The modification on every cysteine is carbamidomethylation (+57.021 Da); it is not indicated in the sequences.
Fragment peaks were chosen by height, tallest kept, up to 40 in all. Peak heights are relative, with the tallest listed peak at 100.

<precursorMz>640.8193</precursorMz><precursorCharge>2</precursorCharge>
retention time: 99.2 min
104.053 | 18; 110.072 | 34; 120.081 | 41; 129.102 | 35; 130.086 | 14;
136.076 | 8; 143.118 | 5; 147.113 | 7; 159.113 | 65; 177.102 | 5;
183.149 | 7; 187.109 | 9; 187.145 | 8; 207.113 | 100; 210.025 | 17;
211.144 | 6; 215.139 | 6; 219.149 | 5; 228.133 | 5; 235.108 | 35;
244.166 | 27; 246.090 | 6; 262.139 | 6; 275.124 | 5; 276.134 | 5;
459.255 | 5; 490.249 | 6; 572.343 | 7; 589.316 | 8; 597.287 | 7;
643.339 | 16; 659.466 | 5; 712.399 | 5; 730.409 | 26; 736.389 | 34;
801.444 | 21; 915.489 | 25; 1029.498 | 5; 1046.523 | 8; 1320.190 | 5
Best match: SFMNAGTLSGAPK
Probability: 0.99
Share of listed intensity explained: 60% | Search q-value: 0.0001 | Taxon: Helicobacter pylori | Residues the ladder does not order: S1-F2, G6-T7, S9-A11
Identified fragments: 147.113 -> y1 +K; 244.166 -> y2 +P; 459.255 -> y5 +SGA; 572.343 -> y6 +L; 730.409 -> y8 +GT; 801.444 -> y9 +A; 915.489 -> y10 +N; 1046.523 -> y11 +M; 235.108 -> b2 +SF; 129.102 -> y1-H2O; 130.086 -> y1-NH3; 712.399 -> y8-H2O; 1029.498 -> y11-NH3; 207.113 -> a2; 187.145 -> int TL-CO; 215.139 -> int TL; 246.090 -> int MN; 104.053 -> immonium M; 120.081 -> immonium F

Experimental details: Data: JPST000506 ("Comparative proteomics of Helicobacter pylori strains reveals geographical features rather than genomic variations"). Experimental condition: organism: Helicobacter pylori. The digesting enzyme was trypsin.